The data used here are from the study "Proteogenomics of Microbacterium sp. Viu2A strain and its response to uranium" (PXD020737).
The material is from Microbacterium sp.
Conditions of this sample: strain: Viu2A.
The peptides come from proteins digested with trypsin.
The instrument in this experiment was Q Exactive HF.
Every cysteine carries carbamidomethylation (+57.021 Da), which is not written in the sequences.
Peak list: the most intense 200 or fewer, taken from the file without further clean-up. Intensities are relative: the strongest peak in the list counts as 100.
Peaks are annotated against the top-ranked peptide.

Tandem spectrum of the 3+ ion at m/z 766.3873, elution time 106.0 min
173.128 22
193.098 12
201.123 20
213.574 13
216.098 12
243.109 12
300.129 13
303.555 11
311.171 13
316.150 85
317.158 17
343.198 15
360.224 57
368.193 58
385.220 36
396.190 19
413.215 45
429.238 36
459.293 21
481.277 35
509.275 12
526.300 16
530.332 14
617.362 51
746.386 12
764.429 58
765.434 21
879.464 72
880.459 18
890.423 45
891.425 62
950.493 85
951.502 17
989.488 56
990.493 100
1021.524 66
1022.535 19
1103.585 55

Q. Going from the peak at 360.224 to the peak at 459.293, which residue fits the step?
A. The spacing comes out at 99.069. That corresponds to valine (V), residue mass 99.068.

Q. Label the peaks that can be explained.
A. 360.224: y3 +NVK, 459.293: y4 +V, 530.332: y5 +A, 617.362: y6 +S, 764.429: y7 +F, 879.464: y8 +D, 950.493: y9 +A, 1021.524: y10 +A, 243.109: b3 +GGQ, 300.129: b4 +G, 413.215: b5 +L, 526.300: b6 +I, 746.386: b8 +GY, 343.198: y3-NH3, 990.493: y19-H2O 2+, 396.190: b5-NH3, 509.275: b6-NH3, 385.220: a5, 216.098: SQ internal, 316.150: IDS internal, 765.434: y7 isotope, 951.502: y9 isotope, 1022.535: y10 isotope

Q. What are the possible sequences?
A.
  GGQGLIGYIDSSQAADFSAVNVK (confidence 0.99)

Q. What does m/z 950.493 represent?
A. The ion observed at m/z 950.493 is y9. It represents the last 9 residues (ADFSAVNVK), charge 1+.

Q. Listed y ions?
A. y3, y4, y5, y6, y7, y8, y9 and y10.

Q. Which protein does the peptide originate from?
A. Phosphate ABC transporter substrate-binding protein PstS (pstS, A0ACD4B4D9, Microbacterium maritypicum), residues 237 to 259.

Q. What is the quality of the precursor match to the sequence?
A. From the calculated m/z, 766.3851, an error of +2.8 ppm follows.